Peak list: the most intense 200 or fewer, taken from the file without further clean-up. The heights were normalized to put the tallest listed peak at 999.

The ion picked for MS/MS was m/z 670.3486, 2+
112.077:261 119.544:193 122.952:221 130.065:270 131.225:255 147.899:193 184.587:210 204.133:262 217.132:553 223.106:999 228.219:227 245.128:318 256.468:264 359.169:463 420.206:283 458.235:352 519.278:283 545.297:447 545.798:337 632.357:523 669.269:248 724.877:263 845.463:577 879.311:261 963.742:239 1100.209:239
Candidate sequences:
1. SYPFNVIVTDGK (98%)
Mods: none
Elemental formula: C62H94N14O19
Theoretical neutral mass: 1338.6820 Da
Share of listed intensity explained: 62%
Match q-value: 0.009
Order taken from the database: S1-Y2, P3-F4, N5-V6, T9-D10, G11-K12
Explained peaks:
223.106 a2
845.463 y8
217.132 internal PF-CO
632.357 y6
359.169 internal PFN
545.297 y10(2+)
458.235 internal PFNV
545.798 y10(2+) isotope
245.128 internal PF
519.278 y5
420.206 y4
204.133 y2

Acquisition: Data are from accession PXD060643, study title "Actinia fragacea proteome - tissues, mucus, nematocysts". Sample organism: Actinia fragacea. Enzyme used for proteolysis: trypsin. Acquisition instrument: Q Exactive HF.